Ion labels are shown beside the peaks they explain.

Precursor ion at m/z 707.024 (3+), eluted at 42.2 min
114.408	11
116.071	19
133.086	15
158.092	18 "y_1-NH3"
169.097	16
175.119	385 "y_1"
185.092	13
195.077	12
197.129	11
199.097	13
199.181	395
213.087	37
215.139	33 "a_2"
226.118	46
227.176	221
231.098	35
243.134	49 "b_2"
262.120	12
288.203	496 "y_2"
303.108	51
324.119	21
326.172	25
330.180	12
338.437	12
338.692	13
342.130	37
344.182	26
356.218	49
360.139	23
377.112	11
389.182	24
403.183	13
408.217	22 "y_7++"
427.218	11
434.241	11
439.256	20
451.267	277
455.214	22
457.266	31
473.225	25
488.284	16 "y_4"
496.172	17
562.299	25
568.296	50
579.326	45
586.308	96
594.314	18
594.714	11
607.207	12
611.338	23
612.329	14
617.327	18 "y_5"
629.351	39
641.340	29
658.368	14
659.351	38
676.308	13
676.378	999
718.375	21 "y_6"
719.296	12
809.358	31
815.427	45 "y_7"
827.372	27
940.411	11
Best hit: ELGTVM(ox)RSLGQN(deam)PTEAELR at M+1 [40%] or ELGTVM(ox)RSLGQ(deam)NPTEAELR at M+1 [15%]

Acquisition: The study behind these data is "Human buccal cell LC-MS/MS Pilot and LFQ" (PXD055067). The sample is from Homo sapiens. Sample details: material: buccal epithelial cells; clinical group: schizophrenia. For digestion, trypsin was used. MS/MS on Q Exactive HF-X, fragmentation by HCD.